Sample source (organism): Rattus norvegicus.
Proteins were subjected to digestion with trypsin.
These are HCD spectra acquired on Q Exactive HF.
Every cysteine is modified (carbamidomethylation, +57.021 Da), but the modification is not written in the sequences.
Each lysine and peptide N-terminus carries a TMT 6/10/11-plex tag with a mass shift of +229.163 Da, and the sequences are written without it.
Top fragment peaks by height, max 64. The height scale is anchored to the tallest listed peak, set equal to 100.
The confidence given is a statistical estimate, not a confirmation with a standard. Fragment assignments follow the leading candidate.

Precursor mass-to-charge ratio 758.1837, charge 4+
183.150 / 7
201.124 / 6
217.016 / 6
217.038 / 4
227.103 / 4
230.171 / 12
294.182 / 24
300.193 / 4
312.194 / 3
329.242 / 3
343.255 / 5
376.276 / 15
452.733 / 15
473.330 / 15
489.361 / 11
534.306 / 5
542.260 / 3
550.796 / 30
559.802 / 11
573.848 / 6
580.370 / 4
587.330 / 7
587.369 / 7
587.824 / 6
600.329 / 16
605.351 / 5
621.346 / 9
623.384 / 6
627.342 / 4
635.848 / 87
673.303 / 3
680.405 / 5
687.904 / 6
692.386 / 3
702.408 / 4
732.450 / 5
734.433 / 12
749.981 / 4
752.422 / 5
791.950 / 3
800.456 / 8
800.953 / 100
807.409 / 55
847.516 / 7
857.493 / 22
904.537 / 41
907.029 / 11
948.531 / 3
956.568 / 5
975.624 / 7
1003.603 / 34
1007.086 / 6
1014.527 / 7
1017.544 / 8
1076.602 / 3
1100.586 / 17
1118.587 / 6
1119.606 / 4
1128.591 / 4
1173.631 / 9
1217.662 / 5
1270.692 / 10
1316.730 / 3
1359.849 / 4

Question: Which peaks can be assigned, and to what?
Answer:
y1	376.276
y2	473.330
y3	587.369
y4	702.408
y6++	573.848
y7++	623.384
y8++	687.904
y9++	752.422
y10++	800.953
y10+++	534.306
y11++	857.493
y12++	907.029
y13++	956.568
y14++	1007.086
y19++	1270.692
b1	343.255
b3	605.351
b4	692.386
b5	807.409
b7	1017.544
b8	1118.587
b9	1217.662
b10	1316.730
y10-H2O++	791.950
b8-H2O	1100.586
int(TV)	201.124
int(PE)	227.103
int(PIT-H2O)	294.182
int(TVV)	300.193
int(PIT)	312.194
intact tag	230.171

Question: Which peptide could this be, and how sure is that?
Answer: LFDSDPITVVLPEEVSKDNPK
Estimated confidence: 0.99
Also possible: none

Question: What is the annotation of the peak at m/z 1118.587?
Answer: Peak m/z 1118.587 -> b8: the first 8 residues (LFDSDPIT), charge 1+.

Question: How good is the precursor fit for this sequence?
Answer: We calculate m/z 758.1808, so the error is +3.8 ppm.

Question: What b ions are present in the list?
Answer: b1, b3, b4, b5, b7, b8, b9 and b10.

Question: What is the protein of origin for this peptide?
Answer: Clusterin (Clu, P05371), residues 407 to 427 (shared; other genes: 1).